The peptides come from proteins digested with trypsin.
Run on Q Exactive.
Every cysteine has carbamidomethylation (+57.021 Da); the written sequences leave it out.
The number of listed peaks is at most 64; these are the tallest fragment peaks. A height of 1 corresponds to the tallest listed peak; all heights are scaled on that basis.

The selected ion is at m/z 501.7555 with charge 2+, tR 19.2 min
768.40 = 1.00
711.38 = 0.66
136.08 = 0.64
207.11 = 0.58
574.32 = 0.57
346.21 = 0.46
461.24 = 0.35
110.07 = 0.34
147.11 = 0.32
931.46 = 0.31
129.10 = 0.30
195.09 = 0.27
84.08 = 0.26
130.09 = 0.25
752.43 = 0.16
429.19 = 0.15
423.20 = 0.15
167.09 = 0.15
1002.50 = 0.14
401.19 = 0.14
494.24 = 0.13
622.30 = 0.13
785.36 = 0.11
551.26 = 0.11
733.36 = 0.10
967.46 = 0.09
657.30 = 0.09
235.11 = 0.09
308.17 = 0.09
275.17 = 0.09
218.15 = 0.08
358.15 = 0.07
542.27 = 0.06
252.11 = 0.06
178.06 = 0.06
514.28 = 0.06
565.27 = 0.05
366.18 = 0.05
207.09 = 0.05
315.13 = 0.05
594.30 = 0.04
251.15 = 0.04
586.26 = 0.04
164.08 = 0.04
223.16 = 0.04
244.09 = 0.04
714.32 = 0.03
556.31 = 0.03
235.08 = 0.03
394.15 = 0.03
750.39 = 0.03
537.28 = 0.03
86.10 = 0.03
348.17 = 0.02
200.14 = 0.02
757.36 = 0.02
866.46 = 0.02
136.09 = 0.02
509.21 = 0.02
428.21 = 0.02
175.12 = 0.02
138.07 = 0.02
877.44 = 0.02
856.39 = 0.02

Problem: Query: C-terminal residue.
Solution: Lysine, K.

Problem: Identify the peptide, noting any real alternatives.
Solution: AYGHIDAGAK
ID confidence: 99%

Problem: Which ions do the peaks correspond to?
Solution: {"y1 +K": 147.11, "y2 +A": 218.15, "y3 +G": 275.17, "y4 +A": 346.21, "y5 +D": 461.24, "y6 +I": 574.32, "y7 +H": 711.38, "y8 +G": 768.40, "y9 +Y": 931.46, "b2 +AY": 235.11, "b4 +GH": 429.19, "b5 +I": 542.27, "b6 +D": 657.30, "b8 +AG": 785.36, "b9 +A": 856.39, "y1-18": 129.10, "y1-17": 130.09, "y2-18": 200.14, "y6-18": 556.31, "y8-18": 750.39, "a2": 207.11, "a4": 401.19, "a5": 514.28, "a8": 757.36, "precursor": 1002.50, "GH-28 internal": 167.09, "GH internal": 195.09, "HI-28 internal": 223.16, "DAG internal": 244.09, "HI internal": 251.15, "GHI internal": 308.17, "DAGA internal": 315.13, "YGH internal": 358.15, "HID internal": 366.18, "GHID internal": 423.20, "imm K-17": 84.08, "imm L/I": 86.10, "imm H": 110.07, "imm Y": 136.08}